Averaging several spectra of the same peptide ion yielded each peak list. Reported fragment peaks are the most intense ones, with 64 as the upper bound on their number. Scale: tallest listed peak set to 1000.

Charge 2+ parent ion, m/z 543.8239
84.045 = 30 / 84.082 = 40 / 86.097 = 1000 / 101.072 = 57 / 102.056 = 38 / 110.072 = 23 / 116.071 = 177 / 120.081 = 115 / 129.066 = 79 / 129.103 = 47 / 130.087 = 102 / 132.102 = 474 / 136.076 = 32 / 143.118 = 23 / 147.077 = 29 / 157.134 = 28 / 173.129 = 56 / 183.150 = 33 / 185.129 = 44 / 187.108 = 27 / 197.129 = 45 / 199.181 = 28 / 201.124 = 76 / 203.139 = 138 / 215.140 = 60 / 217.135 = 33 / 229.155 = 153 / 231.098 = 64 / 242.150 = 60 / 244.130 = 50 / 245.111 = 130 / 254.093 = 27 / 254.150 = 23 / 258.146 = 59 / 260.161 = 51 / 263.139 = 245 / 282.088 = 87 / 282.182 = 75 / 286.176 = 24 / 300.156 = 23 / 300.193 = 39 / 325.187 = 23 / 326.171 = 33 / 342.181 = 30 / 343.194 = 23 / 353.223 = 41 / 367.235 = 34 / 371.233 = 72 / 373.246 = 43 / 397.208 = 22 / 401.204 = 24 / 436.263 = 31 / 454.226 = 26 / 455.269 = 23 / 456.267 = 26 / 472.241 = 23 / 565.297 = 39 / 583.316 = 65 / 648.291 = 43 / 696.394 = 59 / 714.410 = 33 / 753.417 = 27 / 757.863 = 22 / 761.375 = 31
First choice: LSVALTELGAL 0.99
Elemental formula: C49H87N11O16
Monoisotopic mass: 1085.6332 Da
Identified fragments: 84.045 = immonium E-H2O | 86.097 = immonium L/I | 101.072 = internal-GA-CO | 102.056 = immonium E | 129.066 = internal-GA | 132.102 = y(1) | 173.129 = a(2) | 185.129 = y(2)-H2O | 187.108 = internal-SV | 197.129 = internal-LT-H2O | 201.124 = b(2) | 203.139 = y(2) | 215.140 = internal-LT | 231.098 = internal-TE | 242.150 = y(3)-H2O | 258.146 = internal-SVA | 260.161 = y(3) | 282.182 = b(3)-H2O | 286.176 = internal-ALT | 300.156 = internal-ELG | 300.193 = b(3) | 353.223 = b(4)-H2O | 371.233 = b(4) | 373.246 = y(4) | 401.204 = internal-TELG | 696.394 = b(7)-H2O | 714.410 = b(7)

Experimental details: Taxonomy: Escherichia coli. Frag. method: HCD.